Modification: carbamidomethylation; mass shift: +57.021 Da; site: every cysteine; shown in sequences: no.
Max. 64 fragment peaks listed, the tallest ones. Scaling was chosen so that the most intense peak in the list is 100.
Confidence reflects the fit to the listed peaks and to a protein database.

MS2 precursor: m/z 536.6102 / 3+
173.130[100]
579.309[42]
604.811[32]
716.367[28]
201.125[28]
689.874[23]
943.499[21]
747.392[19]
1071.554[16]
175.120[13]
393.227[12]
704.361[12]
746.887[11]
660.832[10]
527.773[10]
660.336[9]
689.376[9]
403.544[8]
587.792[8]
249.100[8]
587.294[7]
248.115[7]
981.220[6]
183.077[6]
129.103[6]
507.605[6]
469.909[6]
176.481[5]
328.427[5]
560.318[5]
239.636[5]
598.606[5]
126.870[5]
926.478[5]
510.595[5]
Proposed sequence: SLAQHQNIHWAFR - firm
Formula: C73H106N24O18
Calculated monoisotopic mass: 1606.8117 Da
Share of listed intensity explained: 65%
Bond coverage: 9 of 12
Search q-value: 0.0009
Source protein: ubiquitinyl hydrolase 1 (LOC113498786, A0A7E5W283)
Taxon: Trichoplusia ni
Order taken from the database: A3-Q4, N7-I8, A11-F12
Fragment matches:
a2: 173.13
y1: 175.12
b2: 201.13
y3: 393.23
y11+++: 469.91
y12+++: 507.61
y8-NH3++: 527.77
y4: 579.31
y9++: 604.81
y11++: 704.36
y5: 716.37
y7: 943.50
y8: 1071.55

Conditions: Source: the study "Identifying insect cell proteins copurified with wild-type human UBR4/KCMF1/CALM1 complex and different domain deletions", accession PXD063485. The analysed material came from Trichoplusia ni. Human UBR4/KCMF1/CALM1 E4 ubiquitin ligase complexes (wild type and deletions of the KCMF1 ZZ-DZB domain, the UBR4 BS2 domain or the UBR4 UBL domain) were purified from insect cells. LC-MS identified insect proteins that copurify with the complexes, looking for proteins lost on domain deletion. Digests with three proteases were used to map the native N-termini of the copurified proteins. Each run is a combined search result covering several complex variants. Complexes overexpressed in High Five cells, purified by HisTrap and size-exclusion chromatography; in-solution urea denaturation, DTT/IAA, digestion with trypsin, LysC or AspN (semi-specific N-terminal search); Orbitrap Exploris 480. The proteins underwent trypsin digestion. Fragmentation was carried out by HCD, with Orbitrap Exploris 480 as the instrument.